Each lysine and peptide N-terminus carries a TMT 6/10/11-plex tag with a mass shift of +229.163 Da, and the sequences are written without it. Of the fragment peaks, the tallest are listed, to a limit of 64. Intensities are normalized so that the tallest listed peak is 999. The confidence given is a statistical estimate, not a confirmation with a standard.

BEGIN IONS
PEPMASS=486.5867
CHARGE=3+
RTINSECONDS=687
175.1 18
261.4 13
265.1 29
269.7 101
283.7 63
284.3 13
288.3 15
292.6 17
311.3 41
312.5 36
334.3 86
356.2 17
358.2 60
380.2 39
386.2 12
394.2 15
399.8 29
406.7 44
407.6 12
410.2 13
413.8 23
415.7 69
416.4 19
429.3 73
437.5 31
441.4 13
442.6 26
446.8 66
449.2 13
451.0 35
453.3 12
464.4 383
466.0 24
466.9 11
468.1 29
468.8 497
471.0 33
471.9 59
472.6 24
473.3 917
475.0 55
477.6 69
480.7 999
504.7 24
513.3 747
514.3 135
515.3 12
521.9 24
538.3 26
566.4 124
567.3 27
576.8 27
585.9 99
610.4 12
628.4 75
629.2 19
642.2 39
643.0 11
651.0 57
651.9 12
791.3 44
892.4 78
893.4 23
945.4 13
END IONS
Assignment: QAHTM(+31.99)DPQLR - 0.90
Modified residues: dioxidation on M5
Chemical formula: C57[13C]4H101N18[15N]O20S
Monoisotopic mass: 1456.7296 Da
Intensity explained: 73%
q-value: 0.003
Neutral mass: 1456.738 Da
Order taken from the database: L9-R10
Ion assignments: 513.3 is y4; 628.4 is y5; 791.3 is y6; 892.4 is y7; 446.8 is y7²⁺; 358.2 is b1; 429.3 is b2; 566.4 is b3; 283.7 is b3²⁺; 334.3 is b4²⁺; 415.7 is b5²⁺; 945.4 is b6; 473.3 is b6²⁺; 521.9 is b7²⁺; 585.9 is b8²⁺; 406.7 is b5-H2O²⁺; 464.4 is b6-H2O²⁺; 538.3 is a3; 480.7 is parent-H2O³⁺; 514.3 is y4 iso1; 567.3 is b3 iso1; 629.2 is y5 iso1; 893.4 is y7 iso1

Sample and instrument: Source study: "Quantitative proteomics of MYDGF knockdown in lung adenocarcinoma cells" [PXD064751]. The sample derives from Homo sapiens. Proteins were proteolysed with trypsin. For these measurements the instrument was Orbitrap Fusion Lumos and fragmentation was done by CID. Fragment tolerance: 0.5 m/z.